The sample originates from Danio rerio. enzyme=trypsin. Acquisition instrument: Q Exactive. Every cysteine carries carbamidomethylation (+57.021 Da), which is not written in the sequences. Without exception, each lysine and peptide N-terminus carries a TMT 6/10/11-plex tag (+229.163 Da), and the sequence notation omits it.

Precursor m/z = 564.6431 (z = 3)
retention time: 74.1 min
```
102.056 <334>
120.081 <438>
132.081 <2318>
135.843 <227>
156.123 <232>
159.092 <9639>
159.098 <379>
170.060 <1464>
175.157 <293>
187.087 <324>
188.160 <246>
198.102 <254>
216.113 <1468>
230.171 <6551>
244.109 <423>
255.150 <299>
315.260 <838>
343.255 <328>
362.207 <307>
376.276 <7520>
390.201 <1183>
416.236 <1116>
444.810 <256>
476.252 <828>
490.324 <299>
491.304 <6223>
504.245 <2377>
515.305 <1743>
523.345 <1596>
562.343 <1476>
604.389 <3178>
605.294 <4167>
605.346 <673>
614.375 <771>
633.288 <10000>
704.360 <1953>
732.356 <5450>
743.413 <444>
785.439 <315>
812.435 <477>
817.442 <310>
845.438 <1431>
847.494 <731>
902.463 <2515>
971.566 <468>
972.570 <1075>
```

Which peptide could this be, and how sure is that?
CNEVIGWLDK (99%)

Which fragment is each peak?
633.288: b3
159.092: Imm-W
376.276: y1
230.171: tag ion
491.304: y2
732.356: b4
605.294: a3
604.389: y3
902.463: b6
504.245: b2
704.360: a4
216.113: internal GW-CO
845.438: b5
390.201: b1
476.252: a2
847.494: y5
244.109: internal GW
102.056: Imm-E
817.442: a5
362.207: a1